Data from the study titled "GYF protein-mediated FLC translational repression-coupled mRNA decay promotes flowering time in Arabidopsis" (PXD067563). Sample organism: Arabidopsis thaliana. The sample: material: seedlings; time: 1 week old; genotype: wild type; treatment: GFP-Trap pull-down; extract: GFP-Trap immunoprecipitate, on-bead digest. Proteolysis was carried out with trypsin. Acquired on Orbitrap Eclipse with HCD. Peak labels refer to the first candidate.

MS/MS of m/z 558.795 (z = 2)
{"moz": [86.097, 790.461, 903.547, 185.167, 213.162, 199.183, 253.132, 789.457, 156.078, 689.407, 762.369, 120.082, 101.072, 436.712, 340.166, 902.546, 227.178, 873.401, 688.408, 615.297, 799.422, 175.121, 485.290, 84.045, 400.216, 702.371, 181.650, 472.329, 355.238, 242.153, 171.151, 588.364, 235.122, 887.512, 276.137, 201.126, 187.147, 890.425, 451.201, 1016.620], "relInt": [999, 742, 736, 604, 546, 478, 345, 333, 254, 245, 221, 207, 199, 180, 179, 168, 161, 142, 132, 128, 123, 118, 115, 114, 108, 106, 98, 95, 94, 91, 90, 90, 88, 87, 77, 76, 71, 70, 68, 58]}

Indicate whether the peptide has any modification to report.
Modifications to report: none.

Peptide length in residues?
The peptide has 9 residues.

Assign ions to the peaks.
156.078 -> y1 +H, 253.132 -> y2 +P, 340.166 -> y3 +S, 615.297 -> y5 +FQ, 762.369 -> y6 +F, 890.425 -> y7 +Q, 227.178 -> b2 +LL, 355.238 -> b3 +Q, 235.122 -> y2-H2O, 451.201 -> y4-NH3, 873.401 -> y7-NH3, 436.712 -> y7-H2O++, 199.183 -> a2, 84.045 -> imm Q-NH3, 86.097 -> imm L/I, 101.072 -> imm Q, 120.082 -> imm F

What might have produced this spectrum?
LLQFFQSPH
Certainty: 99%

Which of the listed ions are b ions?
b2 and b3.

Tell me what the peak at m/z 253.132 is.
m/z: 253.132 | Ion: y2 | Description: the last 2 residues (PH), charge 1+

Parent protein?
Transportin-1 (TRN1, Q8H0U4), residues 186 to 194; number of other genes with the same peptide: 3.